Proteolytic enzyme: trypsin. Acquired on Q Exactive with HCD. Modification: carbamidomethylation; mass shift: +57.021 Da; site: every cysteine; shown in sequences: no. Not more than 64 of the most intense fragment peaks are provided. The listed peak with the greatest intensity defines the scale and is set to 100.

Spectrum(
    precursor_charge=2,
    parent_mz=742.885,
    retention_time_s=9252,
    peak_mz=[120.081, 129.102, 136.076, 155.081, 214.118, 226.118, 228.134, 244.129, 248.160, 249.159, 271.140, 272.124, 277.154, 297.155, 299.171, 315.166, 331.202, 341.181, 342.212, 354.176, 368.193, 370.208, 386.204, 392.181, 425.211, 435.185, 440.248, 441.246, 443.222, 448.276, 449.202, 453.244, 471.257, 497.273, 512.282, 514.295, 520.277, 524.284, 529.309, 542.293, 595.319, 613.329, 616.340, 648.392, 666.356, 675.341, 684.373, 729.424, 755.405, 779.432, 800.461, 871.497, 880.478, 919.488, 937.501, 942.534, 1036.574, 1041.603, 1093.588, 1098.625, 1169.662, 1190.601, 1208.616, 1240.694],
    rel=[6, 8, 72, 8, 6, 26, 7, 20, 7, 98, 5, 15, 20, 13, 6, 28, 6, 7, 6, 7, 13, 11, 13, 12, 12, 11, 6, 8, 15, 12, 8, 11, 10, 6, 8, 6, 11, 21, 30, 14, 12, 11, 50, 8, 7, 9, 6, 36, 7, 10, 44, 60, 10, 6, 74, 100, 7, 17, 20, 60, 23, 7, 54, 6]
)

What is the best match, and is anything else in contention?
YIDGVGTMSLSITK
Est. probability: 99%

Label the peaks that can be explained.
ion	m/z
y1-H2O	129.102
immonium Y	136.076
internal GVG	214.118
y2	248.160
a2	249.159
internal DGV	272.124
b2	277.154
b3	392.181
y4	448.276
b4	449.202
y6	648.392
y7	779.432
y8	880.478
y9-H2O	919.488
y9	937.501
y10	1036.574
y11	1093.588
y12-H2O	1190.601
y12	1208.616
Probably co-isolated: ATAAAGVAAALSPLSGR, 2+, precursor 742.41. Ions: b3 244.129, b4 315.166, b5 386.204, b6 443.222, y5 529.309, b7 542.293, b8 613.329, y6 616.340, y7 729.424, b10 755.405, y8 800.461, y9 871.497, y10 942.534, y11 1041.603, y12 1098.625, y13 1169.662, y14 1240.694